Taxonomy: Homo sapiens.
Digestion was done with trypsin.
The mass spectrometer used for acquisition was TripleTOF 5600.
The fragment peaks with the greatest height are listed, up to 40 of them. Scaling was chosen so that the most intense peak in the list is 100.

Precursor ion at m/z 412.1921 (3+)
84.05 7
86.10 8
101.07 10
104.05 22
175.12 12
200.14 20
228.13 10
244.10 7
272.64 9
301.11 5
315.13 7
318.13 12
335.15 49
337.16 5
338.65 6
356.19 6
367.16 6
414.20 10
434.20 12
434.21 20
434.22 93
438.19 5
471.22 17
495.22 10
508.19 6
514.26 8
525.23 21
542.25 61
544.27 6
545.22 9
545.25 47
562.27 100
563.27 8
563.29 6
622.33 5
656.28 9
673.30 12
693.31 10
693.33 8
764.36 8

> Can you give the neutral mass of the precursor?
M = (m/z − 1.00728) × 3 = 1233.554 Da.

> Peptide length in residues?
It contains 10 residues.

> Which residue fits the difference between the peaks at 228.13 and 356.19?
That is a gap of 128.06, so it matches glutamine (Q) (residue mass 128.06).

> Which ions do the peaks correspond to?
y1 +R	175.12
y2 +C[Carbamidomethyl]	335.15
y3 +V	434.22
y4 +Q	562.27
y5 +M	693.31
y6 +A	764.36
b2 +NL	228.13
b3 +Q	356.19
b4 +D	471.22
b5 +A	542.25
b6 +M	673.30
y2-NH3	318.13
y4-NH3	545.25
y5-NH3²⁺	338.65
y8-H2O²⁺	495.22
b5-NH3	525.23
b6-NH3	656.28
a2	200.14
a5	514.26
internal QD	244.10
imm. L/I	86.10
imm. Q	101.07
imm. M	104.05

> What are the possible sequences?
NLQDAMQVC[Carbamidomethyl]R
ID confidence: 99%

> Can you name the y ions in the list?
y1, y2, y3, y4, y5 and y6.

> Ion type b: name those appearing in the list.
b2, b3, b4, b5 and b6.

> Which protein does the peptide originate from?
T-complex protein 1 subunit gamma (CCT3, P49368), residues 390 to 399.

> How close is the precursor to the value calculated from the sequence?
The calculated m/z is 412.1938, so the error is -4.0 ppm.